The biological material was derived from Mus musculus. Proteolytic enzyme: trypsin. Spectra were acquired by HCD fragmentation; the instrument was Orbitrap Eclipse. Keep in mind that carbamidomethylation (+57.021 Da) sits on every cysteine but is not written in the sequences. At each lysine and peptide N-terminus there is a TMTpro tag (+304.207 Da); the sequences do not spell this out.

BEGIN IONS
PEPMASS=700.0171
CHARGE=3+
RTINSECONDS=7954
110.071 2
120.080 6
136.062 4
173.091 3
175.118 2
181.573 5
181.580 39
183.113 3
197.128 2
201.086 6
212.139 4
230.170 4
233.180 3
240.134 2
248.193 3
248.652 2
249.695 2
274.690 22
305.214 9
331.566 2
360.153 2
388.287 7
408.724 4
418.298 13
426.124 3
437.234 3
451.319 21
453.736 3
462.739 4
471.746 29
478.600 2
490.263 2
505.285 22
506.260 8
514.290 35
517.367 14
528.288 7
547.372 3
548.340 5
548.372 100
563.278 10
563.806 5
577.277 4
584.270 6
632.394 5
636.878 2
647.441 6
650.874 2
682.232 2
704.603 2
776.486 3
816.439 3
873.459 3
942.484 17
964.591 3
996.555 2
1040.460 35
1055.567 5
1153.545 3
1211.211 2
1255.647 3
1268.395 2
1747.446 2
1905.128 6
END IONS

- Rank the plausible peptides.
  * LVDS[Phospho]DGS[Phospho]LAEVPK (prob. 0.99)

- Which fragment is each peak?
  548.372 is y(2)+, 1040.460 is b(7)-H3PO4+, 274.690 is y(2)++, 451.319 is y(1)+, 517.367 is b(2)+, 418.298 is b(1)+, 305.214 is whole tag, 647.441 is y(3)+, 201.086 is int AE, 632.394 is b(3)+, 776.486 is y(4)+, 816.439 is b(5)-H3PO4+, 873.459 is b(6)-H3PO4+, 1153.545 is b(8)-H3PO4+, 173.091 is int AE-CO, 197.128 is int VP

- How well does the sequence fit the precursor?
  theoretical_mz=700.0170; error=+0.1 ppm.

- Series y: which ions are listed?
  y1, y2, y3 and y4.

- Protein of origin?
  Metalloreductase STEAP3 (Steap3, Q8CI59), residues 14 to 26.